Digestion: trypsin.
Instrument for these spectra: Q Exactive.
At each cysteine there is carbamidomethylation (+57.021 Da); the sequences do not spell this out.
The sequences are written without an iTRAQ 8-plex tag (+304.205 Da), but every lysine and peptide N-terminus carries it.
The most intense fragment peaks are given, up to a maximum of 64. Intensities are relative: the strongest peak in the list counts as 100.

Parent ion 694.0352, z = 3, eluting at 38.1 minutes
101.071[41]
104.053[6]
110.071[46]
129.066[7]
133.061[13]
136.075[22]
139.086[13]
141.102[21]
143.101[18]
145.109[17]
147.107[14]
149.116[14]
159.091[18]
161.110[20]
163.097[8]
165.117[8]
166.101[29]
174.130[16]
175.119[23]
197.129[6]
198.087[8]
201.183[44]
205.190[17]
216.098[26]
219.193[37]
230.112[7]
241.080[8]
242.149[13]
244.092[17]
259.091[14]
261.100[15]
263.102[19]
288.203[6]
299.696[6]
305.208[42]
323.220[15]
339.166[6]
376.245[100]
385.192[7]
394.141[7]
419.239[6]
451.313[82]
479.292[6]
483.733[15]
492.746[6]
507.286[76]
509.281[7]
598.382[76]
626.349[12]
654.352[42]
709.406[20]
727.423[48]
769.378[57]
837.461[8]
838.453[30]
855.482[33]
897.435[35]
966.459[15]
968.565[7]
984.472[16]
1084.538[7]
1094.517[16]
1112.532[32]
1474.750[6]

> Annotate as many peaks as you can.
y1 +K at 451.313, y2 +F at 598.382, y2++ at 299.696, y3 +E at 727.423, y4 +Q at 855.482, y5 +I at 968.565, b1 +A at 376.245, b2 +M at 507.286, b3 +F at 654.352, b4 +D at 769.378, b5 +Q at 897.435, b6 +S at 984.472, b7 +Q at 1112.532, y3-H2O at 709.406, y4-H2O at 837.461, y4-NH3 at 838.453, y4-H2O++ at 419.239, b6-H2O at 966.459, b7-H2O at 1094.517, a2 at 479.292, int QS-H2O at 198.087, int QS at 216.098, int QI at 242.149, int DQ at 244.092, int FD at 263.102, int MFD at 394.141, imm. Q at 101.071, imm. M at 104.053, cleaved tag at 305.208

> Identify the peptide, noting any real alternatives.
1. AMFDQSQIQEFK, probability 0.99

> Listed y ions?
y1, y2, y3, y4 and y5.

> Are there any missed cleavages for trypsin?
Zero missed sites.

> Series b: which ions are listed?
b1, b2, b3, b4, b5, b6 and b7.

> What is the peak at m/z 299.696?
m/z 299.696 is assigned as y2++, that is, the last 2 residues (FK), charge 2+.